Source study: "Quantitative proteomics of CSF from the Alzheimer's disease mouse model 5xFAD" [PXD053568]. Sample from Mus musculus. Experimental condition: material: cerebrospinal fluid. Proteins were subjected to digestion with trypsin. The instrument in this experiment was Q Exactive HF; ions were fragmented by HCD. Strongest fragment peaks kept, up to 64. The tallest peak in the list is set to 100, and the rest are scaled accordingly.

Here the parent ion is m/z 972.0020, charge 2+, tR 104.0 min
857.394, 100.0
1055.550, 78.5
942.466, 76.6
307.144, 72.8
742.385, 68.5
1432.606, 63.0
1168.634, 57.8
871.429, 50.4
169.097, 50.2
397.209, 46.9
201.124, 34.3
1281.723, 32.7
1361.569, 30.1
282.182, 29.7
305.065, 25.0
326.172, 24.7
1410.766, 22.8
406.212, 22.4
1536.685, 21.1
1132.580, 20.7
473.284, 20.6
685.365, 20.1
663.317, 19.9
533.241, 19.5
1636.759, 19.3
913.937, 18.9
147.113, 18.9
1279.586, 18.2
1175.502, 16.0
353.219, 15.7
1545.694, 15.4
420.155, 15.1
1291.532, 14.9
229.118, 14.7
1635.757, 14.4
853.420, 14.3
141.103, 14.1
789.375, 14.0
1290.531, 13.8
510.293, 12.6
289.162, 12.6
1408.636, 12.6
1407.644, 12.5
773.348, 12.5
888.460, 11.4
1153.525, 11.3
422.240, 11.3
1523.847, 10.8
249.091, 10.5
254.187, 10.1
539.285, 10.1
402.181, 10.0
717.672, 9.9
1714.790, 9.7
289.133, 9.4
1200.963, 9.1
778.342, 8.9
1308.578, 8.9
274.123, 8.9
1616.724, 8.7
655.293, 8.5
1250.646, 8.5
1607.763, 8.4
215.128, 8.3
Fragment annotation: 289.162 = y3, 473.284 = y5, 685.365 = y7, 742.385 = y8, 871.429 = y9, 942.466 = y10, 1055.550 = y11, 1168.634 = y12, 1281.723 = y13, 1410.766 = y14, 1523.847 = y15, 249.091 = b2, 420.155 = b4, 533.241 = b5, 853.420 = y9-H2O, 326.172 = internal PDL, 397.209 = internal PDLA
Peptide matches:
1. M[+15.9949]TGNLELLLAEGPDLAGGR	confident
Mods: oxidation on M1
Elemental formula: C82H139N23O29S
Monoisotopic mass: 1941.9830 Da
Cleavages seen: 12 of 18
Organism: Mus musculus
Observed mass: 1941.989 Da
Order taken from the database: M1-T2, G3-N4, P13-D14, L15-A16, G17-R19